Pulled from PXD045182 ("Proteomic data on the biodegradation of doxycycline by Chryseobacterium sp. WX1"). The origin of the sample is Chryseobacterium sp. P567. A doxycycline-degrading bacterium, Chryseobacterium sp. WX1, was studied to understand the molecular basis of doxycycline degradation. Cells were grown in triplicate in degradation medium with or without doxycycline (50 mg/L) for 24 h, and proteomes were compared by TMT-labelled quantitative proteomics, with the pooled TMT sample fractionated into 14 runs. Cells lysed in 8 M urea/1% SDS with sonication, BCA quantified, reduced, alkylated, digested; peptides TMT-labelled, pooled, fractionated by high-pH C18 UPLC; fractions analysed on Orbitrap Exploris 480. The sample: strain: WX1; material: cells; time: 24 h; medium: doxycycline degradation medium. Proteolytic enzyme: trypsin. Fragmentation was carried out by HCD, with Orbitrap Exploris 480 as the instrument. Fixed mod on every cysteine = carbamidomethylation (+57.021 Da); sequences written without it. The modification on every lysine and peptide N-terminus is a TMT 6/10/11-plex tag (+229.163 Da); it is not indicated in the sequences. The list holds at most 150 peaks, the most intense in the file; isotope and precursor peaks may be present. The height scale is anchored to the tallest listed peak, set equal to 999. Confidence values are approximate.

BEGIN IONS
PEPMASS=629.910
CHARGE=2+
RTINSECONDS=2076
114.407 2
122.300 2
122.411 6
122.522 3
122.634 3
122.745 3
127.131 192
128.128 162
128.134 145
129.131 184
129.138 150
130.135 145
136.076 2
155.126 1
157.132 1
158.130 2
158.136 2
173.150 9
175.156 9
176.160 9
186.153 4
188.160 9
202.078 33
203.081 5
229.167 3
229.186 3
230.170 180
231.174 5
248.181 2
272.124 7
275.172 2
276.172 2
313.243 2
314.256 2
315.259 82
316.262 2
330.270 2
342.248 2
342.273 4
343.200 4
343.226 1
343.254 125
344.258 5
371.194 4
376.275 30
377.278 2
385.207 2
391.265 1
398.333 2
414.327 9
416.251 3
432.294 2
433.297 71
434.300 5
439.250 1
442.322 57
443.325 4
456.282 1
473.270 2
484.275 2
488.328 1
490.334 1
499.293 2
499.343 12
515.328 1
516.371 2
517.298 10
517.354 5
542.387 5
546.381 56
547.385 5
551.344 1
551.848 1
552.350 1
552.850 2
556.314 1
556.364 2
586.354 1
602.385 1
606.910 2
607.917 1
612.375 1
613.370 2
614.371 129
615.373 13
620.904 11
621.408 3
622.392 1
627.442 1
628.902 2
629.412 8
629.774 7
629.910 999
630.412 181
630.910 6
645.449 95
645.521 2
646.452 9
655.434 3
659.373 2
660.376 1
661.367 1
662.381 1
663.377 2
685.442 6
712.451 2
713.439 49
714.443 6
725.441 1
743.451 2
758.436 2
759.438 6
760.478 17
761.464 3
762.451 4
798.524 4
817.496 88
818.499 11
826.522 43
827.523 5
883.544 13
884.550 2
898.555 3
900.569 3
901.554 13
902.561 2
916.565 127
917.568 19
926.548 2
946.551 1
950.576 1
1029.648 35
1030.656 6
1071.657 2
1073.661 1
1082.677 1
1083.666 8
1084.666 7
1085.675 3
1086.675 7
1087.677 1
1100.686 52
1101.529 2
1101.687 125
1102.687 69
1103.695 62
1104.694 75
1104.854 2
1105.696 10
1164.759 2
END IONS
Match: IVGDVLGK (0.99)
Calculated monoisotopic mass: 1257.8062 Da | Bonds covered: 7 of 7 | Measured neutral mass: 1257.805 Da
Fragment matches: precursor(2+) at 629.910, tag reporter at 127.131, tag reporter at 129.131, precursor(2+) iso1 at 630.412, whole tag at 230.170, tag reporter at 128.128, tag reporter at 129.138, tag reporter at 130.135, tag reporter at 128.134, b(4) at 614.371, y(7) at 916.565, b(1) at 343.254, y(4) at 645.449, y(6) at 817.496, a(1) at 315.259, y(2) at 433.297, b(2) at 442.322, y(3) at 546.381, b(5) at 713.439, b(6) at 826.522, y(1) at 376.275, y(7) iso1 at 917.568, y(5) at 760.478, b(7) at 883.544, b(4) iso1 at 615.373, b(3) at 499.343, precursor-H2O(2+) at 620.904, y(6) iso1 at 818.499, a(2) at 414.327, y(4) iso1 at 646.452, int(VGD) at 272.124, a(5) at 685.442, b(5) iso1 at 714.443, precursor(2+) iso2 at 630.910, b(1) iso1 at 344.258, whole tag iso1 at 231.174, y(3) iso1 at 547.385, b(6) iso1 at 827.523, y(2) iso1 at 434.300, a(6) at 798.524, int(VGDV) at 371.194, b(2) iso1 at 443.325, y(7)-H2O at 898.555, precursor-H2O(2+) iso1 at 621.408, a(1) iso1 at 316.262, y(5)-NH3 at 743.451, y(1) iso1 at 377.278, int(GDVL) at 385.207, b(7) iso1 at 884.550, y(4)-H2O at 627.442